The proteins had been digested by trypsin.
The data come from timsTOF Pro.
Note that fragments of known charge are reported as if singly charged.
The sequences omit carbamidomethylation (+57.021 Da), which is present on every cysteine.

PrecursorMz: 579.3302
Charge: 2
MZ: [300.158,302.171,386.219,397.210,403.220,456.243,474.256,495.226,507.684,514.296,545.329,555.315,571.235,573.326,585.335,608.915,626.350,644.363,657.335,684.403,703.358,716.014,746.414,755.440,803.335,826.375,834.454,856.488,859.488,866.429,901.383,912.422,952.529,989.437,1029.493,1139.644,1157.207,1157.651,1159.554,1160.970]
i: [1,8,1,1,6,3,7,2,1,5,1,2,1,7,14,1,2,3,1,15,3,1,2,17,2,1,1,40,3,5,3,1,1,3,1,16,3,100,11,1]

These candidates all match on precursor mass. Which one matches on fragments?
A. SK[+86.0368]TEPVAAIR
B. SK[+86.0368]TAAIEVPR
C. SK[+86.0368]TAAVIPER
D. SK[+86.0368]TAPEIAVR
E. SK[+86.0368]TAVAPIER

E; SK[+86.0368]TAVAPIER.

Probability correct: 90%
Fragment annotation:
1157.651 precursor
856.488 y8
755.440 y7
684.403 y6
585.335 y5
302.171 b2
573.326 b5
474.256 b4
403.220 b3
514.296 y4
644.363 b6
456.243 b4-H2O
555.315 b5-H2O
626.350 b6-H2O
545.329 a5